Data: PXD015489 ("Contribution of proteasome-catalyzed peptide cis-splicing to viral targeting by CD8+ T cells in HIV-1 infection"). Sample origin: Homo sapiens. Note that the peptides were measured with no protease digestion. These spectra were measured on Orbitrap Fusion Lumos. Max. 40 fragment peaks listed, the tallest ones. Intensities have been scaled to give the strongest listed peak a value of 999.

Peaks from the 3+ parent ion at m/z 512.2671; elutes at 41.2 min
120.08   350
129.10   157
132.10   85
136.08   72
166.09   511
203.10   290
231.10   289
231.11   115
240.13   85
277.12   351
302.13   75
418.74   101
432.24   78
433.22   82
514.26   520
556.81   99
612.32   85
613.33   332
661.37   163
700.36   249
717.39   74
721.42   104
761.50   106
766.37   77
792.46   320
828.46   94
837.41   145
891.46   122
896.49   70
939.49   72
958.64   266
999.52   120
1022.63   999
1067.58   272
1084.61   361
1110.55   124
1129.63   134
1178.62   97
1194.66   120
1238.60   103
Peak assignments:
514.26,b4
166.09,y1
277.12,y2-H2O
120.08,F immonium
613.33,b5
700.36,b6
999.52,b9
556.81,b10²⁺
828.46,b7
612.32,b11-NH3²⁺
Likeliest peptide: RELDVSKNGIQEF
Confidence: 0.99
Other contenders: none close
Mods: none
Calculated monoisotopic mass: 1533.7787 Da
Precursor mass error: +0.5 ppm
Share of listed intensity explained: 34%
Protein: Erbin (ERBIN, Q96RT1)
Neutral mass: 1533.779 Da
Residues whose order the peaks leave open: R1-D4, N8-G9, Q11-E12
Apparently also in the isolation window: TEASFQKVI, charge 2, m/z 511.78; its peaks: y1 132.10, b2 231.10, b3 302.13, y6 721.42, y7 792.46, b8 891.46